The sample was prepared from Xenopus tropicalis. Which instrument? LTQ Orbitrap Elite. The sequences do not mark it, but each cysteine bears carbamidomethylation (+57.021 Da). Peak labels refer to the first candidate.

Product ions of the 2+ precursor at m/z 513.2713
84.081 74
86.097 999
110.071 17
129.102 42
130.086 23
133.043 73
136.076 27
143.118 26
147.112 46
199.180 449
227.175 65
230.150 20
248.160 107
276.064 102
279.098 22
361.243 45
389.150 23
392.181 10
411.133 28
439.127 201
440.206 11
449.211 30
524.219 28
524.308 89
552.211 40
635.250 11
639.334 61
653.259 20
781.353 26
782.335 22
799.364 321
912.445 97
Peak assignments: 147.112 is y1+ +K; 248.160 is y2+ +T; 361.243 is y3+ +L; 524.308 is y4+ +Y; 639.334 is y5+ +D; 799.364 is y6+ +C; 912.445 is y7+ +L; 227.175 is b2+ +LL; 129.102 is y1-H2O+; 130.086 is y1-NH3+; 230.150 is y2-H2O+; 781.353 is y6-H2O+; 782.335 is y6-NH3+; 199.180 is a2+; 276.064 is int(CD); 279.098 is int(DY); 389.150 is int(LCD); 392.181 is int(DYL); 439.127 is int(CDY); 552.211 is int(LCDY); 84.081 is immonium K-NH3; 86.097 is immonium L/I; 133.043 is immonium C(cam); 136.076 is immonium Y
Proposed peptide: LLCDYLTK 99%
PTMs: only the fixed ones; Elemental formula: C46H76N10O14S; Mass error: +1.7 ppm; Share of listed intensity explained: 95%; Source protein: Macrophage migration inhibitory factor (mif, A9JSE7); Residues: 79-86; Order not fixed by the main ion series: none